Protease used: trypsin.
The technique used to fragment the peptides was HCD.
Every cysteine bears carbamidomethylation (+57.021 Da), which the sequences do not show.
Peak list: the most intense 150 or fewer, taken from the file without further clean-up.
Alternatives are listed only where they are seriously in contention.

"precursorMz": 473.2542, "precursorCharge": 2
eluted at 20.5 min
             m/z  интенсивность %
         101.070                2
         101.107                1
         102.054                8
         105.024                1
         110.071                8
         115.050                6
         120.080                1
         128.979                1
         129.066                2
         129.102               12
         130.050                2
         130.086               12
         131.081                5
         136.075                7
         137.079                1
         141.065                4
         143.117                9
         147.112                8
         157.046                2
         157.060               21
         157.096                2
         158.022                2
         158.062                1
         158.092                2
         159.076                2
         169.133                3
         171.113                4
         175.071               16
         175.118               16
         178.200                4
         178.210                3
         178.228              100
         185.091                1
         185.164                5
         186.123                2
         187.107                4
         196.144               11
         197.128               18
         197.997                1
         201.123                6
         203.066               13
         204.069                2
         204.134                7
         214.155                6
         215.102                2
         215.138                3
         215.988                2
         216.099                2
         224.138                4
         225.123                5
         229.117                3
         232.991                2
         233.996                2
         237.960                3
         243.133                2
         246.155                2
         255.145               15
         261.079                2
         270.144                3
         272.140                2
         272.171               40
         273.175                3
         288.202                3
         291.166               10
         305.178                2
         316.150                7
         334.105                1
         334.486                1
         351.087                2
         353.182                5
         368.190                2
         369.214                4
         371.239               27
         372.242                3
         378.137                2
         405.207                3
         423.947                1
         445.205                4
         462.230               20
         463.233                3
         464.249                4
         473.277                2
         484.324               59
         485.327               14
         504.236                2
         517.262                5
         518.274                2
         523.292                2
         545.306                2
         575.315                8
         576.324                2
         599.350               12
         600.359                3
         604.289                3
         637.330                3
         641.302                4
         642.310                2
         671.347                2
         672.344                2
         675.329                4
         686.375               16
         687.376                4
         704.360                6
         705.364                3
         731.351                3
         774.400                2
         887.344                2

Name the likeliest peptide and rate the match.
QLELGNSGK - 99%

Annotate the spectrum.
y_1 147.112, y_2 204.134, y_3 291.166, y_4 405.207, y_5 462.230, y_6 575.315, y_7 704.360, y_1-H2O 129.102, y_1-NH3 130.086, y_2-H2O 186.123, y_2-NH3 187.107, y_5-NH3 445.205, b_2-H2O 224.138, b_2-NH3 225.123, b_3-H2O 353.182, b_5-H2O 523.292, b_6-H2O 637.330, a_1 101.070, a_2 214.155, parent-H2O^2 464.249, imm. K 101.107, imm. E 102.054, y_5 M+1 463.233, y_7 M+1 705.364

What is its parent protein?
Large ribosomal subunit protein uL30z (RPL7A, Q9SAI5), residues 33 to 41 (shared; other genes: 1).